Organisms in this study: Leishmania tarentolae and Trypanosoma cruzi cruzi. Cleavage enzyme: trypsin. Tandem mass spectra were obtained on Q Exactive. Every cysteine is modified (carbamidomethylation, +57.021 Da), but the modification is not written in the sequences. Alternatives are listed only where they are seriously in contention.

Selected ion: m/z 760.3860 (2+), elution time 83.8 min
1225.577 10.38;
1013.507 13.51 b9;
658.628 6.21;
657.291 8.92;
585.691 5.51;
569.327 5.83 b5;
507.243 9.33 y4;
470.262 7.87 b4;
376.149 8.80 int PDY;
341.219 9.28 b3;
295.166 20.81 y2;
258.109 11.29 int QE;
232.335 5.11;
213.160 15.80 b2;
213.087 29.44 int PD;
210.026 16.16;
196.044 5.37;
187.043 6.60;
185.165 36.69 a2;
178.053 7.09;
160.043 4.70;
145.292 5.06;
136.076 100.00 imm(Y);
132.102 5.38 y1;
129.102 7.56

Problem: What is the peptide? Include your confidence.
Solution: LVQEVKDSNPDYI
Match probability: 99%

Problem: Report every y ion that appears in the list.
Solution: y1, y2 and y4.

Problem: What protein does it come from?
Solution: GTP-binding protein-like protein (LtaPh_2602600, A0A640KJ98, Leishmania tarentolae), residues 592 to 604.

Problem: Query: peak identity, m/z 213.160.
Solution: m/z: 213.160 | Ion: b2 | Description: the first 2 residues (LV), charge 1+